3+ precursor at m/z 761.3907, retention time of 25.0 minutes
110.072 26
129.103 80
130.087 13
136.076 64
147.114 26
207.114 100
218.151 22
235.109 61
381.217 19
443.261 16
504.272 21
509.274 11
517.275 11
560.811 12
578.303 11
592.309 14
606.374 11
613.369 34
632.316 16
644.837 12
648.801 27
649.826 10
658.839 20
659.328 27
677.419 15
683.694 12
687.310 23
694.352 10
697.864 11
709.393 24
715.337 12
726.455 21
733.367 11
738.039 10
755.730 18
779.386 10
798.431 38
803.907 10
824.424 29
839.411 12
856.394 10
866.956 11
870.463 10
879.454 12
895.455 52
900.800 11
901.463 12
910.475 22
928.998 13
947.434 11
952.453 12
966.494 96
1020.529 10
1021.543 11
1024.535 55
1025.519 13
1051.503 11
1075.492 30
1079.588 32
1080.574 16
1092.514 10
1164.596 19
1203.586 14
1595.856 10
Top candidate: AYLDSHPYQKIAADSLQYAK (confident)
Modified residues: none | Theoretical neutral mass: 2281.1379 Da | Error: +5.4 ppm | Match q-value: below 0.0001 | Protein's organism: Acididesulfobacillus acetoxydans | Stretches of unproven order: A1-Y2, L3-D4, P7-Y8, S15-L16
Annotation: 110.072 is imm H | 129.103 is y1-H2O | 130.087 is y1-NH3 | 136.076 is imm Y | 147.114 is y1 | 207.114 is a2 | 218.151 is y2 | 235.109 is b2 | 381.217 is y3 | 509.274 is y4 | 649.826 is b11-H2O++ | 658.839 is b11++ | 687.310 is b6 | 694.352 is b12++ | 709.393 is y6 | 798.431 is y14++ | 824.424 is y7 | 866.956 is y15++ | 895.455 is y8 | 901.463 is y16-H2O++ | 910.475 is y16++ | 947.434 is b8 | 966.494 is y9 | 1024.535 is y18++ | 1075.492 is b9 | 1079.588 is y10 | 1203.586 is b10 | 1595.856 is y14

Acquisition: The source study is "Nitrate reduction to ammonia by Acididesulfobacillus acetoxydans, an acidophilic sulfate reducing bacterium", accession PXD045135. Source species: Acididesulfobacillus acetoxydans. The sample: strain: DSM 29876; material: cells; medium: anoxic basal medium with glycerol and yeast extract; time: mid-exponential phase; treatment: sulfate as electron acceptor (20 mM sulfate). For digestion, trypsin was used. Measured on Orbitrap Exploris 480 (HCD).